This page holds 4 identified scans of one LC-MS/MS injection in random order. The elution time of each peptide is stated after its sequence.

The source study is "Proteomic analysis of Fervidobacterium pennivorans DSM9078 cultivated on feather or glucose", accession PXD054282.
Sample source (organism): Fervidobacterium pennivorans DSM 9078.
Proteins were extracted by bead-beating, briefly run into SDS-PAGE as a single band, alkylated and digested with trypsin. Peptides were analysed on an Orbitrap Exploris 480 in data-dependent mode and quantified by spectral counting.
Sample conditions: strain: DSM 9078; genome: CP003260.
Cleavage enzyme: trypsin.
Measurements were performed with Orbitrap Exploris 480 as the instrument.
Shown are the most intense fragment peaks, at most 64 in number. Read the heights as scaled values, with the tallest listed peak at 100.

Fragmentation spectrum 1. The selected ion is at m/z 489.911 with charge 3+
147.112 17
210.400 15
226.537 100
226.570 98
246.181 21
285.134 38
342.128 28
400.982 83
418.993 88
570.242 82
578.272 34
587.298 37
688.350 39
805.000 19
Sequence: FHNGNPLTPEDVK
Estimated probability: 99%
Annotated peaks: [(147.112, "y1"), (246.181, "y2"), (285.134, "b2"), (342.128, "int. PED"), (570.242, "b5"), (587.298, "y5"), (688.350, "y6")]
tR = 31.8 min

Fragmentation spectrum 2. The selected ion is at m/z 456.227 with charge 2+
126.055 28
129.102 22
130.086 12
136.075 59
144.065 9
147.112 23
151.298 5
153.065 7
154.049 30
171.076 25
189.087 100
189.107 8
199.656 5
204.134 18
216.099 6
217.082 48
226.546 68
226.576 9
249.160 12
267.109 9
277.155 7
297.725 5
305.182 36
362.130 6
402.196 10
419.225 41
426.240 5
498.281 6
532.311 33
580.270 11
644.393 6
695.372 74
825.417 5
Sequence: SEYLNTGK
Estimated probability: 99%
Annotated peaks: [(129.102, "y1-H2O"), (130.086, "y1-NH3"), (136.075, "immonium Y"), (147.112, "y1"), (189.087, "a2"), (204.134, "y2"), (216.099, "int. NT"), (217.082, "b2"), (249.160, "int. YL-CO"), (277.155, "int. YL"), (305.182, "y3"), (362.130, "b3-H2O"), (402.196, "y4-NH3"), (419.225, "y4"), (532.311, "y5"), (695.372, "y6")]
tR = 19.9 min

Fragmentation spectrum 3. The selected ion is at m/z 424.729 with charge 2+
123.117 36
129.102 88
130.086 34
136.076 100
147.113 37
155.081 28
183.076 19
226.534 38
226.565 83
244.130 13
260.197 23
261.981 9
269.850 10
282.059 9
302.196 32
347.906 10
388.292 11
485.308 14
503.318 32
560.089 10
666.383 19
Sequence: (-17.03)-QAYDKIK
Estimated probability: 99%
Annotated peaks: [(129.102, "y1-H2O"), (130.086, "y1-NH3"), (136.076, "immonium Y"), (147.113, "y1"), (155.081, "a2"), (183.076, "b2"), (244.130, "int. DK"), (260.197, "y2"), (388.292, "y3"), (485.308, "y4-H2O"), (503.318, "y4"), (666.383, "y5")]
tR = 23.6 min

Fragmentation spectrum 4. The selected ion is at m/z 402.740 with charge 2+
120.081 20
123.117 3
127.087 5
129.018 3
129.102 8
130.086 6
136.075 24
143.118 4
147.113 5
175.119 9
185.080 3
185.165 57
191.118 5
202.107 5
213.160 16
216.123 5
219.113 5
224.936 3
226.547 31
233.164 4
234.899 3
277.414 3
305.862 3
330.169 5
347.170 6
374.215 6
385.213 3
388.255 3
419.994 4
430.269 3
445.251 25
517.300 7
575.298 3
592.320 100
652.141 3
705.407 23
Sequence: VLFAQAR
Estimated probability: 99%
Annotated peaks: [(120.081, "immonium F"), (175.119, "y1"), (185.165, "a2"), (191.118, "int. FA-CO"), (213.160, "b2"), (219.113, "int. FA"), (347.170, "int. FAQ"), (374.215, "y3"), (445.251, "y4"), (575.298, "y5-NH3"), (592.320, "y5"), (705.407, "y6")]
tR = 34.0 min